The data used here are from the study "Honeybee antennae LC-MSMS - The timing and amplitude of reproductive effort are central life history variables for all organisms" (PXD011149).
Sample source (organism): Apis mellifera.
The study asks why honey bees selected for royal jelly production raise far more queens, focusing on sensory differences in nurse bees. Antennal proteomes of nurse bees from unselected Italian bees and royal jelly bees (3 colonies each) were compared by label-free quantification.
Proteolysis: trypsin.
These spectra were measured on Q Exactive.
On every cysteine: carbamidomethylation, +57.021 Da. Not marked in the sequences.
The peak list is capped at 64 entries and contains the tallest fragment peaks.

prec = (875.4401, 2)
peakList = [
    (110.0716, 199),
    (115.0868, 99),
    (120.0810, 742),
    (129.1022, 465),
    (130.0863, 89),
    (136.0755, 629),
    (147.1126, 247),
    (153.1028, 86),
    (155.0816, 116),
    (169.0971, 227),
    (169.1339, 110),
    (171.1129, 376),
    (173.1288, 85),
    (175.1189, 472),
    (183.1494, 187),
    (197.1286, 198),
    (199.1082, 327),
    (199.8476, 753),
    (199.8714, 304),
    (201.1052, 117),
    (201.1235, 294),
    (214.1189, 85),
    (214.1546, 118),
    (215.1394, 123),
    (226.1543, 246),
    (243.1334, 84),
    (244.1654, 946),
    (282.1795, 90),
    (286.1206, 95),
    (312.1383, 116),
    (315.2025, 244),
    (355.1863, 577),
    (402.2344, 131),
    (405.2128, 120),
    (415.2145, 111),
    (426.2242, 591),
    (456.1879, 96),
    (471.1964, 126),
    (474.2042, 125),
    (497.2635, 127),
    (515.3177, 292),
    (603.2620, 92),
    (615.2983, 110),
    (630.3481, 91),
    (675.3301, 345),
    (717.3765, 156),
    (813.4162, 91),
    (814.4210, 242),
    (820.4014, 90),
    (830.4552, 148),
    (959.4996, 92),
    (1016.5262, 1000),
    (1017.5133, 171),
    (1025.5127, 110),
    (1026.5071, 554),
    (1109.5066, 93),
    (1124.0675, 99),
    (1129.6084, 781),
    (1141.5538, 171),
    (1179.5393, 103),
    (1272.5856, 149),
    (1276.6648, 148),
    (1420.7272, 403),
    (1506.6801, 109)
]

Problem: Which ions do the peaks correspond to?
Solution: {"F immonium": 120.0810, "y1-H2O": 129.1022, "y1-NH3": 130.0863, "y1": 147.1126, "internal AP": 169.0971, "a2": 171.1129, "internal LS-CO": 173.1288, "b2": 199.1082, "internal LS": 201.1235, "internal EL-CO": 215.1394, "y2-H2O": 226.1543, "internal EL": 243.1334, "y2": 244.1654, "internal PMG": 286.1206, "b3-H2O": 312.1383, "y3": 315.2025, "y4": 402.2344, "internal GSFL": 405.2128, "b5-H2O": 456.1879, "b5": 474.2042, "y5": 515.3177, "b6-H2O": 603.2620, "y6": 630.3481, "y7": 717.3765, "y8": 830.4552, "y9": 959.4996, "y10": 1016.5262, "y11": 1129.6084, "y12": 1276.6648, "y14": 1420.7272}

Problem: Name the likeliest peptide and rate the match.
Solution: TPMGSFLGELSDLSAPK
Certainty: 99%
Could also be: nothing close

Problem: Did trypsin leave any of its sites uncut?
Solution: No, none.

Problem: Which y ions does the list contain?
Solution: y1, y2, y3, y4, y5, y6, y7, y8, y9, y10, y11, y12 and y14.

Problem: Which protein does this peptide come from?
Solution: acetyl-CoA C-acetyltransferase (LOC726218, A0A7M7MX98), residues 35 to 51.